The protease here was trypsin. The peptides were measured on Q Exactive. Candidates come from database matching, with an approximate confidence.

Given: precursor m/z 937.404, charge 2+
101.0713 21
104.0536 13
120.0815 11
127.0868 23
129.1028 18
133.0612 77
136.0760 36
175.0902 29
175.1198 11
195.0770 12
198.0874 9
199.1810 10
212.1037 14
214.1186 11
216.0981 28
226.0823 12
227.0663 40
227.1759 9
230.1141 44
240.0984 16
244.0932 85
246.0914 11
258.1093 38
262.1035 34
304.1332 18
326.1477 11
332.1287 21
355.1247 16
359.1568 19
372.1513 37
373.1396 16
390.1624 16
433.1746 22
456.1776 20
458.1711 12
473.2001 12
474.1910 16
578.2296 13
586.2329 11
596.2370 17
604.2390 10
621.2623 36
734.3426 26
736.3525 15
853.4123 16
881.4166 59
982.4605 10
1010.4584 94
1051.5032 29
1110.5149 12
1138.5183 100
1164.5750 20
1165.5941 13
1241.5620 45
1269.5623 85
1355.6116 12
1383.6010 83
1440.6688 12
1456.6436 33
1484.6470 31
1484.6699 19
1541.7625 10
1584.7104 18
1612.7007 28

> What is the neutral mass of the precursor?
First m/z − 1.00728, then × 2: 1872.793 Da.

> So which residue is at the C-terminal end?
N (asparagine).

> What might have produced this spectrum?
ADYDRLFEQMNTQEN (prob. 0.99)

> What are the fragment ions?
101.0713,immonium Q
104.0536,immonium M
120.0815,immonium F
133.0612,y1
136.0760,immonium Y
198.0874,internal NT-H2O
212.1037,internal TQ-H2O
216.0981,internal NT
230.1141,internal TQ
240.0984,internal EQ-H2O
244.0932,y2-H2O
246.0914,internal MN
258.1093,internal EQ
262.1035,y2
359.1568,internal TQE
372.1513,y3-H2O
373.1396,y3-NH3
390.1624,y3
473.2001,y4-H2O
604.2390,b5-NH3
621.2623,b5
734.3426,b6
881.4166,b7
982.4605,a8
1010.4584,b8
1110.5149,a9
1138.5183,b9
1241.5620,a10
1269.5623,b10
1355.6116,a11
1383.6010,b11
1484.6470,b12
1584.7104,a13
1612.7007,b13

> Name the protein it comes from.
Uncharacterized oxidoreductase DltE (dltE, P39577), residues 238 to 252.

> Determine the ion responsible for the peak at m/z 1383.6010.
The peak at m/z 1383.6010 comes from b11, that is, the first 11 residues (ADYDRLFEQMN), charge 1+.